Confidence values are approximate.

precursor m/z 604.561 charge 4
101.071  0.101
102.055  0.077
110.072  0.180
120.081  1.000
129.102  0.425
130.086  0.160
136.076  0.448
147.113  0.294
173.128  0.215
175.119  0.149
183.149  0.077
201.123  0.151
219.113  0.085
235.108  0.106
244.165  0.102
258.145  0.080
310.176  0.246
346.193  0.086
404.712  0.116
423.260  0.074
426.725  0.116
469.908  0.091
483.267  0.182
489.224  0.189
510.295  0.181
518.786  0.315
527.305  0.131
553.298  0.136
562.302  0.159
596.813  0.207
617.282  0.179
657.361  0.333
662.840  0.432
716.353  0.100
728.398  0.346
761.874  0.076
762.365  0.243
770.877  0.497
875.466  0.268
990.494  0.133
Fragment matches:
147.113: y1 +K
310.176: y2 +Y
423.260: y3 +L
510.295: y4 +S
657.361: y5 +F
728.398: y6 +A
875.466: y7 +F
990.494: y8 +D
527.305: b4
426.725: b7++ +SHT
483.267: b8++ +L
518.786: b9++ +A
346.193: b9+++
562.302: b10++ +S
662.840: b12++ +SN
770.877: b14++ +TD
129.102: y1-H2O
130.086: y1-NH3
553.298: b10-H2O++
596.813: b11-H2O++
761.874: b14-H2O++
762.365: b14-NH3++
173.128: SL-CO internal
201.123: SL internal
219.113: FA internal
235.108: FS internal
110.072: imm. H
120.081: imm. F
136.076: imm. Y
Putative peptide: RRVDSHTLASSNTDFAFSLYK
ID confidence: 0.90
Modifications: none | Formula: C106H163N31O34 | Bond coverage: 14 of 20

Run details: The proteins were cleaved with trypsin. Data were collected on Q Exactive HF-X.